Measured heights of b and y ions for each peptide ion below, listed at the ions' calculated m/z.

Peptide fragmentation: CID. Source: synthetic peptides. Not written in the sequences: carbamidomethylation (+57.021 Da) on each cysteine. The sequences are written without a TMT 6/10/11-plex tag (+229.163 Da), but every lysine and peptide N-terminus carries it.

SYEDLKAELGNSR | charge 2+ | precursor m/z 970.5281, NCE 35
Mz=317.2022; ab=40; assignment=b1
Mz=376.1939; ab=30; assignment=y3
Mz=433.2154; ab=70; assignment=y4
Mz=480.2656; ab=50; assignment=b2
Mz=546.2994; ab=310; assignment=y5
Mz=552.3221; ab=30; assignment=y8++
Mz=597.8422; ab=20; assignment=b6++
Mz=609.3082; ab=760; assignment=b3
Mz=633.3607; ab=20; assignment=b7++
Mz=666.3777; ab=140; assignment=y10++
Mz=675.3420; ab=110; assignment=y6
Mz=697.8820; ab=80; assignment=b8++
Mz=724.3351; ab=1000; assignment=b4
Mz=730.8990; ab=30; assignment=y11++
Mz=746.3792; ab=170; assignment=y7
Mz=754.4241; ab=40; assignment=b9++
Mz=782.9348; ab=40; assignment=b10++
Mz=812.4306; ab=100; assignment=y12++
Mz=837.4192; ab=70; assignment=b5
Mz=839.9562; ab=110; assignment=b11++
Mz=883.4723; ab=180; assignment=b12++
Mz=1103.6371; ab=90; assignment=y8
Mz=1194.6770; ab=160; assignment=b6
Mz=1216.7211; ab=990; assignment=y9
Mz=1265.7142; ab=90; assignment=b7
Mz=1331.7480; ab=170; assignment=y10
Mz=1394.7567; ab=320; assignment=b8
Mz=1460.7906; ab=70; assignment=y11
Mz=1507.8408; ab=70; assignment=b9
Mz=1564.8623; ab=40; assignment=b10
Mz=1623.8540; ab=50; assignment=y12
Mz=1678.9053; ab=40; assignment=b11
Mz=1765.9373; ab=70; assignment=b12

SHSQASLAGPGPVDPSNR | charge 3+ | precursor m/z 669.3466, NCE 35
Mz=289.1619; ab=10; assignment=y2
Mz=317.2022; ab=10; assignment=b1
Mz=335.1795; ab=20; assignment=b4++
Mz=344.1747; ab=10; assignment=y6++
Mz=370.6981; ab=70; assignment=b5++
Mz=376.1939; ab=160; assignment=y3
Mz=392.7010; ab=110; assignment=y7++
Mz=414.2141; ab=130; assignment=b6++
Mz=421.2118; ab=120; assignment=y8++
Mz=454.2611; ab=60; assignment=b2
Mz=469.7382; ab=920; assignment=y9++
Mz=470.7561; ab=330; assignment=b7++
Mz=473.2467; ab=750; assignment=y4
Mz=498.2489; ab=400; assignment=y10++
Mz=506.2747; ab=570; assignment=b8++
Mz=533.7675; ab=80; assignment=y11++
Mz=534.7854; ab=1000; assignment=b9++
Mz=541.2932; ab=30; assignment=b3
Mz=583.3118; ab=160; assignment=b10++
Mz=588.2736; ab=200; assignment=y5
Mz=590.3094; ab=70; assignment=y12++
Mz=611.8225; ab=260; assignment=b11++
Mz=633.8255; ab=460; assignment=y13++
Mz=687.3420; ab=30; assignment=y6
Mz=709.8831; ab=150; assignment=b13++
Mz=733.3734; ab=50; assignment=y15++
Mz=740.3889; ab=10; assignment=b5
Mz=767.3966; ab=380; assignment=b14++
Mz=776.8893; ab=10; assignment=y16++
Mz=784.3948; ab=190; assignment=y7
Mz=815.9230; ab=50; assignment=b15++
Mz=827.4209; ab=60; assignment=b6
Mz=841.4163; ab=150; assignment=y8
Mz=845.4188; ab=20; assignment=y17++
Mz=916.4604; ab=50; assignment=b17++
Mz=938.4690; ab=490; assignment=y9
Mz=940.5049; ab=100; assignment=b7
Mz=995.4905; ab=310; assignment=y10
Mz=1011.5421; ab=150; assignment=b8
Mz=1066.5276; ab=110; assignment=y11
Mz=1068.5636; ab=260; assignment=b9
Mz=1165.6163; ab=10; assignment=b10
Mz=1179.6117; ab=80; assignment=y12

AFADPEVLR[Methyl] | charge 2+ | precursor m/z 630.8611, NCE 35
Mz=189.1346; ab=270; assignment=y1
Mz=301.2073; ab=700; assignment=b1
Mz=302.2187; ab=180; assignment=y2
Mz=401.2871; ab=1000; assignment=y3
Mz=448.2757; ab=770; assignment=b2
Mz=519.3129; ab=840; assignment=b3
Mz=530.3297; ab=30; assignment=y4
Mz=627.3824; ab=600; assignment=y5
Mz=634.3398; ab=310; assignment=b4
Mz=731.3926; ab=20; assignment=b5
Mz=742.4094; ab=110; assignment=y6
Mz=813.4465; ab=170; assignment=y7
Mz=860.4351; ab=500; assignment=b6
Mz=959.5035; ab=330; assignment=b7
Mz=960.5149; ab=520; assignment=y8
Mz=1072.5876; ab=330; assignment=b8

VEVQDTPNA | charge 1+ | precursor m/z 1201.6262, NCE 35
Mz=458.2812; ab=140; assignment=b2
Mz=557.3496; ab=130; assignment=b3
Mz=685.4082; ab=150; assignment=b4
Mz=800.4351; ab=1000; assignment=b5
Mz=873.3948; ab=70; assignment=y8
Mz=901.4828; ab=670; assignment=b6
Mz=998.5356; ab=20; assignment=b7
Mz=1112.5785; ab=100; assignment=b8

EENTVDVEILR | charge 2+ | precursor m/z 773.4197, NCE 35
Mz=288.2030; ab=20; assignment=y2
Mz=359.2128; ab=110; assignment=b1
Mz=401.2871; ab=150; assignment=y3
Mz=488.2554; ab=140; assignment=b2
Mz=529.7957; ab=10; assignment=y9++
Mz=530.3297; ab=30; assignment=y4
Mz=594.3170; ab=20; assignment=y10++
Mz=602.2983; ab=120; assignment=b3
Mz=629.3981; ab=890; assignment=y5
Mz=703.3460; ab=120; assignment=b4
Mz=744.4250; ab=90; assignment=y6
Mz=802.4144; ab=140; assignment=b5
Mz=843.4935; ab=60; assignment=y7
Mz=917.4413; ab=1000; assignment=b6
Mz=944.5411; ab=80; assignment=y8
Mz=1016.5098; ab=100; assignment=b7
Mz=1058.5841; ab=150; assignment=y9
Mz=1145.5524; ab=300; assignment=b8
Mz=1187.6266; ab=120; assignment=y10
Mz=1258.6365; ab=110; assignment=b9
Mz=1371.7205; ab=110; assignment=b10

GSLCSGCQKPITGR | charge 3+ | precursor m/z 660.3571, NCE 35
Mz=232.1404; ab=11; assignment=y2
Mz=287.1917; ab=32; assignment=b1
Mz=333.1881; ab=43; assignment=y3
Mz=374.2237; ab=43; assignment=b2
Mz=446.2722; ab=21; assignment=y4
Mz=450.7950; ab=85; assignment=y6++
Mz=487.3078; ab=74; assignment=b3
Mz=514.8243; ab=43; assignment=y7++
Mz=543.3250; ab=362; assignment=y5
Mz=594.8397; ab=53; assignment=y8++
Mz=623.3504; ab=32; assignment=y9++
Mz=647.3384; ab=64; assignment=b4
Mz=666.8664; ab=11; assignment=y10++
Mz=718.8732; ab=1000; assignment=b9++
Mz=734.3704; ab=64; assignment=b5
Mz=746.8817; ab=74; assignment=y11++
Mz=767.3995; ab=64; assignment=b10++
Mz=791.3919; ab=74; assignment=b6
Mz=803.4238; ab=74; assignment=y12++
Mz=823.9416; ab=298; assignment=b11++
Mz=846.9398; ab=53; assignment=y13++
Mz=874.4654; ab=85; assignment=b12++
Mz=900.5828; ab=43; assignment=y6
Mz=902.9761; ab=245; assignment=b13++
Mz=951.4225; ab=43; assignment=b7
Mz=1028.6414; ab=11; assignment=y7
Mz=1079.4811; ab=32; assignment=b8

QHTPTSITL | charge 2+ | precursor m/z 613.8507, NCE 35
Mz=233.1496; ab=93; assignment=y2
Mz=358.2288; ab=27; assignment=b1
Mz=397.7216; ab=240; assignment=b5++
Mz=433.2657; ab=200; assignment=y4
Mz=441.2375; ab=320; assignment=b6++
Mz=495.2877; ab=120; assignment=b2
Mz=497.7796; ab=360; assignment=b7++
Mz=534.3134; ab=80; assignment=y5
Mz=548.3034; ab=1000; assignment=b8++
Mz=596.3354; ab=626; assignment=b3
Mz=631.3661; ab=267; assignment=y6
Mz=732.4138; ab=67; assignment=y7
Mz=794.4358; ab=93; assignment=b5
Mz=869.4727; ab=13; assignment=y8
Mz=881.4678; ab=80; assignment=b6
Mz=994.5519; ab=160; assignment=b7

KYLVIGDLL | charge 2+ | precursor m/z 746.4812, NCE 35
Mz=481.8256; ab=622; assignment=b4++
Mz=530.3184; ab=33; assignment=y5
Mz=538.3676; ab=511; assignment=b5++
Mz=566.8784; ab=78; assignment=b6++
Mz=587.4281; ab=56; assignment=b1
Mz=624.3918; ab=722; assignment=b7++
Mz=680.9338; ab=1000; assignment=b8++
Mz=750.4915; ab=33; assignment=b2
Mz=863.5755; ab=111; assignment=b3
Mz=962.6439; ab=222; assignment=b4
Mz=1075.7280; ab=78; assignment=b5
Mz=1132.7494; ab=22; assignment=b6
Mz=1247.7764; ab=44; assignment=b7